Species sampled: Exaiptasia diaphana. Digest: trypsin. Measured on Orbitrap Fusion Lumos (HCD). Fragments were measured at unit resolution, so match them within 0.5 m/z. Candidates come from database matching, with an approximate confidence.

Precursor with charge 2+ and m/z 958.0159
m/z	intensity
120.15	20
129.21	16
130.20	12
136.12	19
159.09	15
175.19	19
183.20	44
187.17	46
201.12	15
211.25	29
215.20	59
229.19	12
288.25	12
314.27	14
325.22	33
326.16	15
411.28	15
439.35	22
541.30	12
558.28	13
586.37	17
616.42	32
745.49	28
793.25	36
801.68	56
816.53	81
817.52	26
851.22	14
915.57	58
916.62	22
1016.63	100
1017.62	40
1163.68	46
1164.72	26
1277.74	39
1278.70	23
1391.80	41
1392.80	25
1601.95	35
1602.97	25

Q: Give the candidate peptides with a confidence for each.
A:
  DVVPLNNFTVAESQILR | 0.99

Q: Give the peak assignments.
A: {"175.19": "y1", "288.25": "y2", "616.42": "y5", "745.49": "y6", "816.53": "y7", "915.57": "y8", "1016.63": "y9", "1163.68": "y10", "1277.74": "y11", "1391.80": "y12", "1601.95": "y14", "801.68": "y14(2+)", "851.22": "y15(2+)", "215.20": "b2", "314.27": "b3", "411.28": "b4", "187.17": "a2", "120.15": "immonium F", "817.52": "y7+i", "916.62": "y8+i", "1017.62": "y9+i", "1164.72": "y10+i", "1278.70": "y11+i", "1392.80": "y12+i", "1602.97": "y14+i"}

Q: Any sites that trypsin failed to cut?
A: None.

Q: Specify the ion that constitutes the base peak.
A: The peak at m/z 1016.63 is the ion y9, which here means the last 9 residues (TVAESQILR), charge 1+.